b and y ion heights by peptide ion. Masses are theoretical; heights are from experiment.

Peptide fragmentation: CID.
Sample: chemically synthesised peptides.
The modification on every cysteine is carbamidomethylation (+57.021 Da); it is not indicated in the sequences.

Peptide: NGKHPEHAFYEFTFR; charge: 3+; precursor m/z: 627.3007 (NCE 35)
212.121	16	y3++
219.116	6	b4++
300.167	37	b3+
322.187	33	y2+
332.164	16	b6++
350.177	11	y5++
400.694	114	b7++
423.235	86	y3+
431.708	72	y6++
436.212	122	b8++
437.226	9	b4+
505.243	26	y7++
509.746	153	b9++
534.278	61	b5+
570.303	218	y4+
591.278	173	b10++
609.291	999	y9++
655.799	32	b11++
663.321	75	b6+
699.346	98	y5+
722.338	203	y11++
779.857	41	b13++
790.868	138	y12++
800.380	48	b7+
853.392	29	b14++
862.409	241	y6+
871.417	15	b8+
883.426	37	y14++
1009.478	114	y7+
1018.485	42	b9+
1080.515	74	y8+
1217.574	4	y9+
1346.616	15	y10+
1443.669	13	y11+

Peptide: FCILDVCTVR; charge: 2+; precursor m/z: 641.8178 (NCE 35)
274.187	56	y2+
308.106	539	b2+
375.184	92	y6++
375.235	92	y3+
421.190	430	b3+
488.268	25	y8++
534.274	239	b4+
535.266	425	y4+
568.284	100	y9++
634.334	336	y5+
649.301	31	b5+
748.370	139	b6+
749.361	705	y6+
862.445	977	y7+
908.400	56	b7+
975.529	999	y8+
1009.448	29	b8+
1108.517	51	b9+
1135.560	18	y9+

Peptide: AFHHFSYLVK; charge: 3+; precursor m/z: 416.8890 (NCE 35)
123.594	1	y2++
147.113	33	y1+
178.589	1	b3++
180.136	1	y3++
219.113	67	b2+
246.181	21	y2+
247.119	24	b4++
261.668	6	y4++
305.184	2	y5++
320.653	46	b5++
356.172	22	b3+
359.265	31	y3+
364.169	86	b6++
378.718	82	y6++
445.701	42	b7++
447.248	126	y7++
493.231	79	b4+
502.243	115	b8++
515.777	999	y8++
522.329	86	y4+
551.777	94	b9++
609.361	81	y5+
640.299	4	b5+
727.331	6	b6+
756.429	55	y6+
890.394	15	b7+
893.488	22	y7+
1003.478	26	b8+

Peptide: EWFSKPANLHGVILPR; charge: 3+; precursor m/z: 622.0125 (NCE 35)
175.119	3	y1+
193.132	1	y3++
272.172	29	y2+
299.208	20	y5++
316.129	54	b2+
327.719	3	y6++
385.256	49	y3+
388.192	2	b6++
396.248	208	y7++
452.790	47	y8++
463.198	27	b3+
498.340	191	y4+
537.274	11	b9++
545.330	19	y10++
550.230	27	b4+
593.856	999	y11++
597.408	265	y5+
605.804	110	b10++
634.315	37	b11++
654.430	528	y6+
657.904	167	y12++
678.325	8	b5+
683.849	36	b12++
701.420	374	y13++
740.391	46	b13++
774.954	611	y14++
775.377	611	b6+
791.489	90	y7+
796.933	11	b14++
845.459	8	b15++
846.414	15	b7+
904.573	23	y8+
960.457	10	b8+
1018.616	6	y9+
1073.542	39	b9+
1089.653	4	y10+
1186.705	23	y11+

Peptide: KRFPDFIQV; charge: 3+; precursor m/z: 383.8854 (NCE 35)
118.086	60	y1+
143.105	1	b2++
246.145	22	y2+
265.166	1	b4++
285.203	51	b2+
322.679	2	b5++
359.229	14	y3+
396.214	4	b6++
432.272	1	b3+
452.756	379	b7++
506.297	1	y4+
511.277	2	y8++
516.785	999	b8++
529.325	32	b4+
621.324	1	y5+
644.352	1	b5+
791.420	2	b6+
904.504	1	b7+

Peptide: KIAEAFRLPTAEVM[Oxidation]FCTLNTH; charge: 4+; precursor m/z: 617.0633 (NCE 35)
186.087	1	y3++
242.186	5	b2+
242.629	5	y4++
257.124	13	y2+
257.155	13	b5++
293.153	13	y5++
310.524	3	b8+++
313.223	3	b3+
330.689	2	b6++
371.167	86	y3+
373.169	33	y6++
376.557	8	b10+++
400.236	2	b11+++
408.740	6	b7++
442.266	3	b4+
484.251	97	y4+
513.303	8	b5+
520.220	53	y8++
564.332	18	b10++
569.755	65	y9++
585.299	400	y5+
599.851	51	b11++
627.651	54	b16+++
634.276	6	y10++
660.372	4	b6+
664.372	251	b12++
669.794	8	y11++
675.329	8	y17+++
699.029	57	b18+++
713.906	605	b13++
718.343	2	y18+++
737.043	22	b19+++
742.022	11	y19+++
745.330	147	y6+
768.845	9	y13++
770.726	25	b20+++
779.717	39	y20+++
787.424	999	b14++
816.473	6	b7+
825.387	6	y14++
860.958	256	b15++
892.398	198	y7+
903.437	2	y15++
929.557	3	b8+
940.974	53	b16++
991.497	44	b17++
1012.490	1	y17++
1026.609	1	b9+
1039.434	27	y8+
1077.011	1	y18++
1112.530	1	y19++
1127.657	1	b10+
1138.502	2	y9+
1155.585	1	b20++
1198.694	1	b11+
1267.545	1	y10+
1327.737	1	b12+
1426.805	1	b13+

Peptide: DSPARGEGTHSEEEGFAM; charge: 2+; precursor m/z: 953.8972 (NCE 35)
300.119	2	b3+
368.164	4	y3+
371.156	3	b4+
425.185	9	y4+
436.199	1	b9++
504.728	7	b10++
527.257	32	b5+
548.244	13	b11++
554.228	29	y5+
569.229	2	y10++
584.279	18	b6+
612.766	24	b12++
662.262	6	y12++
677.287	79	b13++
683.271	27	y6+
690.772	6	y13++
713.321	148	b7+
741.808	269	b14++
768.823	17	y14++
770.319	391	b15++
770.343	391	b8+
804.341	35	y15++
812.313	39	y7+
843.853	935	b16++
852.868	330	y16++
871.390	142	b9+
879.372	839	b17++
896.384	999	y17++
899.345	49	y8+
1008.449	196	b10+
1036.404	91	y9+
1095.481	78	b11+
1137.452	22	y10+
1194.473	94	y11+
1224.524	119	b12+
1323.516	8	y12+
1353.567	86	b13+
1380.537	31	y13+
1482.609	42	b14+
1536.638	11	y14+
1539.631	11	b15+
1607.675	6	y15+
1686.699	4	b16+
1704.728	2	y16+
1757.736	1	b17+

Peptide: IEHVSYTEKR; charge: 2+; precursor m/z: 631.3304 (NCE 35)
243.134	10	b2+
303.214	180	y2+
365.182	1	b6++
380.193	232	b3+
415.706	1	b7++
432.257	25	y3+
441.738	14	y7++
479.261	120	b4+
480.227	17	b8++
510.267	999	y8++
533.304	61	y4+
566.293	82	b5+
574.788	131	y9++
696.367	98	y5+
729.357	24	b6+
783.400	618	y6+
830.404	13	b7+
882.468	268	y7+
959.447	143	b8+
1019.527	68	y8+
1087.542	43	b9+
1148.569	7	y9+

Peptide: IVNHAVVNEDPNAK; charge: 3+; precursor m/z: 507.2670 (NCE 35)
147.113	2	y1+
166.600	1	y3++
213.160	65	b2+
215.126	46	y4++
218.150	12	y2+
232.634	4	b4++
268.153	12	b5++
272.640	21	y5++
317.687	195	b6++
327.203	8	b3+
332.193	13	y3+
337.161	30	y6++
394.183	620	y7++
424.243	6	b8++
429.246	734	y4+
443.717	12	y8++
464.262	58	b4+
488.764	274	b9++
493.251	32	y9++
528.770	8	y10++
535.299	102	b5+
544.273	605	y5+
546.278	536	b10++
594.804	2	b11++
597.299	4	y11++
634.367	999	b6+
651.826	16	b12++
654.321	358	y12++
673.315	462	y6+
687.344	65	b13++
703.855	74	y13++
733.436	511	b7+
787.358	596	y7+
847.478	76	b8+
886.427	91	y8+
976.521	9	b9+
985.495	3	y9+
1056.532	3	y10+
1091.548	8	b10+
1302.644	1	b12+

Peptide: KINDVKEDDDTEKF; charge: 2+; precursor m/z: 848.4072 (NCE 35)
242.186	6	b2+
294.181	102	y2+
356.229	17	b3+
414.235	4	b7++
423.224	11	y3+
471.256	199	b4+
524.271	139	y4+
529.262	4	b9++
563.749	4	y9++
570.325	175	b5+
586.775	14	b10++
613.283	22	y10++
639.298	210	y5+
670.796	24	y11++
698.420	109	b6+
701.820	170	b12++
727.818	129	y12++
754.325	199	y6+
765.868	999	b13++
784.360	207	y13++
827.462	75	b7+
869.352	100	y7+
942.489	234	b8+
998.395	135	y8+
1057.516	278	b9+
1126.490	244	y9+
1172.543	335	b10+
1225.558	282	y10+
1273.591	82	b11+
1340.585	48	y11+
1402.633	338	b12+
1454.628	63	y12+
1567.712	14	y13+

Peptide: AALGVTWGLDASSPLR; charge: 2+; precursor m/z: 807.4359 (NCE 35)
256.166	8	b3+
288.203	3	y2+
313.187	56	b4+
385.256	279	y3+
412.255	153	b5+
458.248	2	y9++
472.288	699	y4+
513.303	122	b6+
551.288	14	y10++
559.320	329	y5+
601.812	23	y11++
630.357	244	y6+
651.346	15	y12++
679.857	90	y13++
699.382	251	b7+
736.399	258	y14++
745.384	479	y7+
756.404	98	b8+
858.468	234	y8+
869.488	199	b9+
915.489	999	y9+
984.515	176	b10+
1055.552	217	b11+
1101.569	593	y10+
1142.584	449	b12+
1202.616	899	y11+
1229.616	144	b13+
1301.685	61	y12+
1326.669	4	b14+
1358.706	91	y13+
1439.753	54	b15+
1471.790	3	y14+

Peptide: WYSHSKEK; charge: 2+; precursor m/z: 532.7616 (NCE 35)
246.145	9	y4++
276.155	60	y2+
350.150	181	b2+
358.190	80	y6++
395.188	19	b6++
404.250	85	y3+
437.182	76	b3+
439.722	122	y7++
491.282	175	y4+
574.241	56	b4+
628.341	148	y5+
661.273	47	b5+
715.373	999	y6+
789.368	97	b6+
878.437	124	y7+
918.410	117	b7+

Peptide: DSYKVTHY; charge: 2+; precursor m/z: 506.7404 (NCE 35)
182.081	139	y1+
203.066	59	b2+
247.616	26	b4++
297.150	1	b5++
319.140	205	y2+
324.179	65	y5++
347.674	2	b6++
366.130	41	b3+
405.711	353	y6++
416.203	999	b7++
420.188	191	y3+
449.227	859	y7++
494.225	32	b4+
519.256	360	y4+
593.293	102	b5+
647.351	411	y5+
694.341	237	b6+
810.414	150	y6+
831.400	328	b7+
897.446	4	y7+

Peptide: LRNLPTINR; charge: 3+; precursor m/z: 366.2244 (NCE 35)
175.119	40	y1+
192.621	17	b3++
201.627	76	y3++
249.163	506	b4++
252.150	10	y4++
270.192	32	b2+
289.162	630	y2+
297.690	508	b5++
300.677	730	y5++
348.214	635	b6++
384.235	512	b3+
402.246	366	y3+
404.756	251	b7++
414.240	3	y7++
461.777	51	b8++
492.291	6	y8++
497.319	999	b4+
503.294	347	y4+
600.346	273	y5+
695.420	27	b6+
713.430	5	y6+